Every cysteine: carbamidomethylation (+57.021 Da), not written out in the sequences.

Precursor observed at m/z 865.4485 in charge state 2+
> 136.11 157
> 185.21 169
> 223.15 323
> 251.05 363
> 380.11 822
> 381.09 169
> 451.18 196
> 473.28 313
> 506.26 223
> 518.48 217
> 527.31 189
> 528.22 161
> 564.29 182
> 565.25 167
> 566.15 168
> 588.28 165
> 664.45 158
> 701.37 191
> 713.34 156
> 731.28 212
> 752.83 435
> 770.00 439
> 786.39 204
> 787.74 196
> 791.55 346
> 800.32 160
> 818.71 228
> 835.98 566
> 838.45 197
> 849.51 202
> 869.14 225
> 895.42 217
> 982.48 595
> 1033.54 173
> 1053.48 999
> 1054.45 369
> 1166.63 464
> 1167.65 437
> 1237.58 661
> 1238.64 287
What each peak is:
136.11 immonium Y
223.15 a2+
251.05 b2+
380.11 b3+
381.09 b3+ 13C
473.28 y4+
518.48 y10-H2O++
527.31 y10++
564.29 b5+
588.28 y5+
701.37 y6+
731.28 b7-NH3+ or y14-H2O++
838.45 y7+
895.42 y8+
982.48 y9+
1053.48 y10+
1054.45 y10+ 13C
1166.63 y11+
1237.58 y12+
1238.64 y12+ 13C
Putative peptide: SYEIAIASGHLDQLGR (prob. 99%)
Chemical formula: C75H120N22O25
Calculated monoisotopic mass: 1728.8795 Da
Intensity explained: 59%
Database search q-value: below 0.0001
Source protein: 3-dehydroquinate synthase (aroB, Q10V03)
Residues: 12-27
Protein's organism: Trichodesmium erythraeum
Residues whose order the peaks leave open: S1-Y2, Q13-R16

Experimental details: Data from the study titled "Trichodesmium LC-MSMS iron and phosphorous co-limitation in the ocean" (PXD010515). organism=Trichodesmium erythraeum IMS101. Sample conditions: strain: IMS101. Proteolytic enzyme: trypsin. The measurements were made on Orbitrap Fusion. Expect fragment mass errors of up to 0.5 m/z.